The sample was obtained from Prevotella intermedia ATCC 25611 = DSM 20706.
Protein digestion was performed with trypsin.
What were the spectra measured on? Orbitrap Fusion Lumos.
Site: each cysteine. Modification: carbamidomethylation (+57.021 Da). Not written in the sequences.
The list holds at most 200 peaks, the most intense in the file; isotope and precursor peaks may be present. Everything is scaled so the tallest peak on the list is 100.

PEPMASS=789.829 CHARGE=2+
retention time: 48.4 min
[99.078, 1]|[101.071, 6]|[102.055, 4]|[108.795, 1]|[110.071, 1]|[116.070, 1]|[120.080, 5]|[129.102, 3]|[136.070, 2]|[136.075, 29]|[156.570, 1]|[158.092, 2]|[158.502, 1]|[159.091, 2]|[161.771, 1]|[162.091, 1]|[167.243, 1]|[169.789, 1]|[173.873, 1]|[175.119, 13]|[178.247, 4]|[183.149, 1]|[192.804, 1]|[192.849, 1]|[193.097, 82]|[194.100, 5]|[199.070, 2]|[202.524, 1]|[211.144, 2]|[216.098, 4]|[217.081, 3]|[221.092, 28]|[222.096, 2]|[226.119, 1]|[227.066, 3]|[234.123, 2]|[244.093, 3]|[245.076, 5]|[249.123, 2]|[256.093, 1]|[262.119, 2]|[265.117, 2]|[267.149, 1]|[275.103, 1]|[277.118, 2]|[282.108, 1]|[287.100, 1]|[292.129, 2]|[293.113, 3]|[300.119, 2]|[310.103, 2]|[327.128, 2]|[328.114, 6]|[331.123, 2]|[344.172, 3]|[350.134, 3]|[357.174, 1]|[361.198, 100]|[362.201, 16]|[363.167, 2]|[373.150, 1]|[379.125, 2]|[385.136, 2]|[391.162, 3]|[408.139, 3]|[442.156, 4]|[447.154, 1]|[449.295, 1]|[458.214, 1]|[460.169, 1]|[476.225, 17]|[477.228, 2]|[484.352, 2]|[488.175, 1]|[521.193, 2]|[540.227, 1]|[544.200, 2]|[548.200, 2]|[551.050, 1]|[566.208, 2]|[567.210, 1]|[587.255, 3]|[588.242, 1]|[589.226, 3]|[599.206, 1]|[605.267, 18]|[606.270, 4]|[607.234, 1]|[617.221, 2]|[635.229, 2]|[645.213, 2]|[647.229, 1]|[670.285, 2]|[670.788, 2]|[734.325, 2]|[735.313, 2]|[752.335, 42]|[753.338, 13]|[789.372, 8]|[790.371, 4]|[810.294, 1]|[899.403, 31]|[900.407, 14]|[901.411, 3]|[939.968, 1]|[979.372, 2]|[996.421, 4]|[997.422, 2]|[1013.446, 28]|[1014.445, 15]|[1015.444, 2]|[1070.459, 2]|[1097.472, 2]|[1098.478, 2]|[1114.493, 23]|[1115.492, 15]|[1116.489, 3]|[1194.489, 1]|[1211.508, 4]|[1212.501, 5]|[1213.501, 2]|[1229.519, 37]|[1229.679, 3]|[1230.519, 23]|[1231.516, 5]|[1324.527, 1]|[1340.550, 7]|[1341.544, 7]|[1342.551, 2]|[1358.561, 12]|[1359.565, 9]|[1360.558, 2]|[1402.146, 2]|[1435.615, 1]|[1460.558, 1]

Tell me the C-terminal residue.
R = arginine.

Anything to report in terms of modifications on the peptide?
Yes (deamidation on Q3).

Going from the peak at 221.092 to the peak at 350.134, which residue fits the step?
The separation is 129.042, consistent with glutamine (Q) with deamidation at residue mass 129.043.

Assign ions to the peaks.
y1 175.119, y2 361.198, y3 476.225, y4 605.267, y5 752.335, y6 899.403, y7 1013.446, y8 1114.493, y9 1229.519, y10 1358.561, b2 221.092, b3 350.134, b5 566.208, y1-NH3 158.092, y2-NH3 344.172, y3-H2O 458.214, y4-H2O 587.255, y4-NH3 588.242, y5-H2O 734.325, y5-NH3 735.313, y7-NH3 996.421, y8-NH3 1097.472, y9-H2O 1211.508, y9-NH3 1212.501, y10-H2O 1340.550, b4-H2O 447.154, b5-H2O 548.200, b7-NH3 810.294, a2 193.097, int DT-H2O 199.070, int TN 216.098, int DT 217.081, int NF-CO 234.123, int Q(deam)D 245.076, int FE-CO 249.123, int NF 262.119, int YQ(deam)-CO 265.117, int FE 277.118, int YQ(deam) 293.113, int DTN 331.123, int TNF 363.167, int YQ(deam)D 408.139, int Q(deam)DTN 460.169, imm E 102.055, imm F 120.080, imm Y 136.075, imm W 159.091, a2 13C 194.100, b2 13C 222.096, y2 13C 362.201, y3 13C 477.228, b5 13C 567.210, y4 13C 606.270, y5 13C 753.338, y6 13C 900.407, y6 13C2 901.411, y7-NH3 13C 997.422, y7 13C 1014.445, y7 13C2 1015.444, y8-NH3 13C 1098.478, y8 13C 1115.492, y8 13C2 1116.489, y9-NH3 13C 1213.501, y9 13C 1230.519, y9 13C2 1231.516, y10-H2O 13C 1341.544, y10-H2O 13C2 1342.551, y10 13C 1359.565, y10 13C2 1360.558

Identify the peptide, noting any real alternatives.
GYQ(deam)DTNFFEDWR, 99%

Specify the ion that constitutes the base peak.
m/z 361.198 is labelled y2, which refers to the last 2 residues (WR), charge 1+.

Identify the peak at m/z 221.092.
Identity of m/z 221.092: b2 - the first 2 residues (GY), charge 1+.